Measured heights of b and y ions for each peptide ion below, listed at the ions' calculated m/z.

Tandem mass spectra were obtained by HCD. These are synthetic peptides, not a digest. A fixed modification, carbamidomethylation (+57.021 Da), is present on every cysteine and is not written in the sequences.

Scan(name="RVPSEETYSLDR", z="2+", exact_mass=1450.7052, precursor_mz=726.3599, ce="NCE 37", x=[175.119,256.177,290.146,400.201,403.230,440.262,490.262,525.249,569.304,598.775,653.325,698.347,754.373,799.394,883.416,962.458,1012.458,1049.490,1099.490,1162.574,1196.543,1277.601,1295.611], relInt=[999,200,50,30,40,30,60,20,120,70,80,190,180,160,140,90,70,140,150,40,599,330,200], ann=["y1","b2","y2","b7++","y3","b4","y4","b9++","b5","y10++","y5","b6","y6","b7","y7","b8","y8","b9","y9","b10","y10","b11","y11"])

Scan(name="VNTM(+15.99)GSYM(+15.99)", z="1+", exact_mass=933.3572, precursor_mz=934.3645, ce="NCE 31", x=[166.053,214.119,315.166,329.117,416.149,462.202,473.170,606.255,620.205,721.253], relInt=[689,170,519,999,280,210,330,110,330,380], ann=["y1","b2","b3","y2","y3","b4","y4","b6","y5","y6"])

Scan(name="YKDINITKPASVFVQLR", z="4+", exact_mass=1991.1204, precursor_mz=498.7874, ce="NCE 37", x=[175.119,258.169,288.203,292.166,331.703,382.217,407.193,416.262,493.273,515.330,520.277,572.822,616.338,634.320,662.398,665.872,747.404,761.467,848.451,976.546,1016.589], relInt=[320,40,250,140,30,60,150,999,20,919,70,20,30,70,509,10,70,10,40,20,40], ann=["y1","y4++","y2","b2","y5++","b10+++","b3","y3","b13+++","y4","b4","b10++","b11++","b5","y5","b12++","b6","y6","b7","b8","y9"])

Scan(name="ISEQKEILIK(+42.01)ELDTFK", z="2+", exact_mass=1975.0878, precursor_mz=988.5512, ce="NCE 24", x=[147.113,395.229,458.225,510.256,586.320,715.362,752.383,759.943,823.972,828.446,888.493,922.488,932.009,941.530,1035.572,1054.614,1148.656,1224.720,1261.740,1390.783,1518.878,1581.873], relInt=[100,619,480,170,380,559,460,180,559,949,490,859,659,509,749,699,999,420,689,979,380,240], ann=["y1","y3","b4","y4","b5","b6","y6","y12++","y13++","b7","y14++","y7","y15++","b8","y8","b9","y9","b10","y10","y11","y12","b13"])

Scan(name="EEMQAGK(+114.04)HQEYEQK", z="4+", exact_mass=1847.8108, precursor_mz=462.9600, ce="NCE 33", x=[147.113,259.092,275.171,284.142,390.133,401.863,404.214,412.693,420.870,428.188,444.549,481.222,487.236,513.227,530.916,567.277,602.291,630.802,641.778,666.321,696.320,730.350,824.378,860.391,961.437], relInt=[460,210,500,30,40,410,200,60,80,50,120,839,70,40,50,589,569,450,40,999,380,100,280,20,310], ann=["y1","b2","y2","y4++","b3","y8+++","y3","y6++","y9+++","b10+++","y10+++","y7++","y11+++","b8++","y12+++","y4","y8++","y9++","b10++","y10++","y5","y11++","y6","y13++","y7"])